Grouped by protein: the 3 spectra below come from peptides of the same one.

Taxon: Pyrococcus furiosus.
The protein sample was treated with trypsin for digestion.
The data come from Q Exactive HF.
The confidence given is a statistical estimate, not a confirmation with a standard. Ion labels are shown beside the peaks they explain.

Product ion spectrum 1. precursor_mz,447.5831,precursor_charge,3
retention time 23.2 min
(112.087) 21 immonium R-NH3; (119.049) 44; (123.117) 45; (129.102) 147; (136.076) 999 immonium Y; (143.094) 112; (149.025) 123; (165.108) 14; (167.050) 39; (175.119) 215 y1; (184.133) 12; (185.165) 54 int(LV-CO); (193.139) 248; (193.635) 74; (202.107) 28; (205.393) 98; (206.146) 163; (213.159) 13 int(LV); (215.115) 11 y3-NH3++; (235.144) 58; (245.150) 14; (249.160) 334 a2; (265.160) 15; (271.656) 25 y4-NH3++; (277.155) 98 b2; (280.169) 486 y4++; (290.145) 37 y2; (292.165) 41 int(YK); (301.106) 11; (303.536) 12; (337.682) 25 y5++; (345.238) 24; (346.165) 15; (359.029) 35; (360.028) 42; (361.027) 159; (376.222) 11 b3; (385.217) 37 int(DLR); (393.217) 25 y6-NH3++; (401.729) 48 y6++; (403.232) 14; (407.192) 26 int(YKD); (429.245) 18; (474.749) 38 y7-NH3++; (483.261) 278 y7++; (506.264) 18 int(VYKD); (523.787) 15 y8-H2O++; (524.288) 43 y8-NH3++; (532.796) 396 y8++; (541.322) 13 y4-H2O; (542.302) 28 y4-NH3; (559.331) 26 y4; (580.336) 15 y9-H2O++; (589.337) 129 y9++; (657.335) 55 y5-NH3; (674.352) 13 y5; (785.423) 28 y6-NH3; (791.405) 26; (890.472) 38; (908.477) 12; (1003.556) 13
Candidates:
#1 YLVYKDLRDR	99%

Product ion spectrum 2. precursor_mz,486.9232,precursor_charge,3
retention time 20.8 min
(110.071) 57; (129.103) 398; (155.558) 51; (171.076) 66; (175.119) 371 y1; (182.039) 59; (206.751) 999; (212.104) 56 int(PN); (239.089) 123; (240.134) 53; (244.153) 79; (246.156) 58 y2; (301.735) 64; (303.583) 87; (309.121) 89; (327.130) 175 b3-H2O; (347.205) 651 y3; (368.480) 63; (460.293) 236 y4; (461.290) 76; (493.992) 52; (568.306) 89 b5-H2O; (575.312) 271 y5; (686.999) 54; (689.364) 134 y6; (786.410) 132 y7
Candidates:
#1 ESQKLSPNDITAR	99%

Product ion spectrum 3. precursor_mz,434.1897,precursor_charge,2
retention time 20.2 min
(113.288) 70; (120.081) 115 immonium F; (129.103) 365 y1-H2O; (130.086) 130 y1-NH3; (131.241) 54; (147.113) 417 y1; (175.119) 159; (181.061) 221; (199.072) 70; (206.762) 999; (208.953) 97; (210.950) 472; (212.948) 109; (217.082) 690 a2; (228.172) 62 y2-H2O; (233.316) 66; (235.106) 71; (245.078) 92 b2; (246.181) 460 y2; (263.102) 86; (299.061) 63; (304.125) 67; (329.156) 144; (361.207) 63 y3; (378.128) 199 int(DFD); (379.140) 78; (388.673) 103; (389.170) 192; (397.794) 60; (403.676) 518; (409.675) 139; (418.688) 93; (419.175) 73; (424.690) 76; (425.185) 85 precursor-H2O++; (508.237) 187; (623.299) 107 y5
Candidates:
#1 DEDFDVK	98%

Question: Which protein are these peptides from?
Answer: tRNA-splicing endonuclease (endA, Q8U429).

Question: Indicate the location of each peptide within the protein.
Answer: DEDFDVK (77-83), YLVYKDLRDR (84-93), ESQKLSPNDITAR (126-138).

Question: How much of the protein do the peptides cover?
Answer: The sequence coverage is 30 of 170 residues, equal to 18%.